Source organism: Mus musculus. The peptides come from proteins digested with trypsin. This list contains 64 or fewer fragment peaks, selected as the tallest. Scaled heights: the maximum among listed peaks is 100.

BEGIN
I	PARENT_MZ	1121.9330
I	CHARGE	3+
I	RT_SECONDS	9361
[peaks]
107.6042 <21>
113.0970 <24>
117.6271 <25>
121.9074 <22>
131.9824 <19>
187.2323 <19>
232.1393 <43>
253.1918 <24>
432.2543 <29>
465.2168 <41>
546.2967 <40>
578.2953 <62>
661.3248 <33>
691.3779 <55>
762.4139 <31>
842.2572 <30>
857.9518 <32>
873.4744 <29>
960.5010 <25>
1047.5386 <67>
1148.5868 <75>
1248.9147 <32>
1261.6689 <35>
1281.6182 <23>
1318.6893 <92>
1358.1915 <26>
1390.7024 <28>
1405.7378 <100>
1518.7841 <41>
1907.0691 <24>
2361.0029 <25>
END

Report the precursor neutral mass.
3362.777 Da, which is the difference m/z − 1.00728 multiplied by 3.

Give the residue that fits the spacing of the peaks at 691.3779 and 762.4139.
The spacing comes out at 71.0360. That corresponds to alanine (A), residue mass 71.0371.

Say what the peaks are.
232.1393 is y2 +GR, 432.2543 is y4 +SL, 546.2967 is y5 +N, 661.3248 is y6 +D, 873.4744 is y8 +LV, 960.5010 is y9 +S, 1047.5386 is y10 +S, 1148.5868 is y11 +T, 1261.6689 is y12 +I, 1318.6893 is y13 +G, 1405.7378 is y14 +S, 1518.7841 is y15 +L, 465.2168 is b4, 578.2953 is b5 +I, 691.3779 is b6 +I, 762.4139 is b7 +A, 1390.7024 is b13

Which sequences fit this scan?
AVMYIIAQC(+57.02)VGAIVATAILSGITSSLVDNSLGR (prob. 99%)

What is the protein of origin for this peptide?
Aquaporin-1 (Aqp1, Q02013), residues 94 to 126.